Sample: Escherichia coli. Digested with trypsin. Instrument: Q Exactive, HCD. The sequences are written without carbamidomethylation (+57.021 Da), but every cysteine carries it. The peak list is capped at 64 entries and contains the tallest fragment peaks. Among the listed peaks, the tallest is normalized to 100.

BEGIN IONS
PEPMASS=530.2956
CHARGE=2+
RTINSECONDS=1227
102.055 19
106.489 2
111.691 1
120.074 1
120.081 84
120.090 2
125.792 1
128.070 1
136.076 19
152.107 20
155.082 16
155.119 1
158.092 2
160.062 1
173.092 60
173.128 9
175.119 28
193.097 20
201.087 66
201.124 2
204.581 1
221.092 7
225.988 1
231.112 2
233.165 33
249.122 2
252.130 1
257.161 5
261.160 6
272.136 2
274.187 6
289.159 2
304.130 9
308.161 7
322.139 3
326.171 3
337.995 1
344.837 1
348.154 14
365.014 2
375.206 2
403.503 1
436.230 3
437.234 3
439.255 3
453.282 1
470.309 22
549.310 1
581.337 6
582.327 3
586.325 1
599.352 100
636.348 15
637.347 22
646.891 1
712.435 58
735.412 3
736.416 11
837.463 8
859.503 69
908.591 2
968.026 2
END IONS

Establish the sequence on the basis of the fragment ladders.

For precursor m/z 530.2956 and charge 2+: neutral mass 1058.577 Da.

With water plus a proton (19.018) as the starting point, the y ladder from the C-terminus reads:
y1 175.119: +156.101 = R
y2 274.187: +99.068 = V
y ion 470.309: +196.122 = a mass that would fit P + V
y ion 599.352: +129.043 = E
y ion 712.435: +113.083 = L/I
y ion 859.503: +147.068 = F
Remaining mass between the last y ion and MH+: 200.08 = a mass that would fit A + E

b series, read from the N-terminus, beginning at a proton (1.007):
b2 201.087: +200.080 = a mass that would fit A + E
b3 348.154: +147.067 = F

What the steps support is {200.080}FLE{196.122}VR; they leave the rest open. L is written for L/I.

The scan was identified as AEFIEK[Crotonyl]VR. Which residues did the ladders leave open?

AE accounts for the 200.080 gap (calc. 200.080).
K[Crotonyl] accounts for the 196.122 gap (calc. 196.121).
Peptide mass: 1058.576 Da (calculated).

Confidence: high, 99%
Ion assignments:
Imm-E: 102.055
Imm-F: 120.081
y1-NH3: 158.092
a2: 173.092
y1: 175.119
b2: 201.087
int. FI-CO: 233.165
y2-NH3: 257.161
int. FI: 261.160
y2: 274.187
int. EK[Crotonyl]-H2O: 308.161
int. EK[Crotonyl]: 326.171
b3: 348.154
int. IEK[Crotonyl]: 439.255
y3-NH3: 453.282
y3: 470.309
y4-H2O: 581.337
y4-NH3: 582.327
int. FIEK[Crotonyl]: 586.325
y4: 599.352
y5: 712.435
y6: 859.503
Likely co-fragmented peptide: GYTVSIFNR/2 at m/z 528.78, with b2 221.092, b3 322.139, y3 436.230, y4 549.310, y5 636.348, y6 735.412